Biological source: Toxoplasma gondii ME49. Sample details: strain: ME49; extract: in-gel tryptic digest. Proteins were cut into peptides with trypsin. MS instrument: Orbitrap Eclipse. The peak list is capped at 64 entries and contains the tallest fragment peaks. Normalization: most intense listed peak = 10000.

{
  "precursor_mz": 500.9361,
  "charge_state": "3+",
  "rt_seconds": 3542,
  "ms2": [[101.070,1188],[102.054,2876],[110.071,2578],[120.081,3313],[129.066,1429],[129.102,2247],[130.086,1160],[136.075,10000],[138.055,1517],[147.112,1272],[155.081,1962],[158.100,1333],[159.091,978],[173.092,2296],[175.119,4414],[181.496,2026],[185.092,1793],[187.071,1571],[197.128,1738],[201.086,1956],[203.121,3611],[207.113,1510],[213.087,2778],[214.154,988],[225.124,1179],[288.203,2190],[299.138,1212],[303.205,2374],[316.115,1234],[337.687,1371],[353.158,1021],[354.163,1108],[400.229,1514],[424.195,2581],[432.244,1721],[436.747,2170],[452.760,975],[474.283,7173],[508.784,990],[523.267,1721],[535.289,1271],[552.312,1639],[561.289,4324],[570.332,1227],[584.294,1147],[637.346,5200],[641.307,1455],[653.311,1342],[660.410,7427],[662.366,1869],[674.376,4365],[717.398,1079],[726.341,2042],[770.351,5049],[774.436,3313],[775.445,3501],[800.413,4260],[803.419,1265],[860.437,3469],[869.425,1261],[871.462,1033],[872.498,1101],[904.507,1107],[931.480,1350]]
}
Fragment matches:
a1 101.070
imm E 102.054
y1-H2O 129.102
y1-NH3 130.086
y1 147.112
a2 214.154
b2-NH3 225.124
y3 303.205
y6²⁺ 337.687
y4 432.244
b6-H2O 552.312
y5 561.289
b6 570.332
y6 674.376
y7 803.419
y8 860.437
y9 931.480
ID: QLVGTAAGEIEEGVK
Estimated probability: 0.99
Other possibilities: n/a
Modified residues: none
Molecular formula: C64H109N17O24
Calculated monoisotopic mass: 1499.7831 Da
Mass error: +2.2 ppm
Backbone bonds with an ion: 8 of 14
Stretches of unproven order: Q1-A6, G13-V14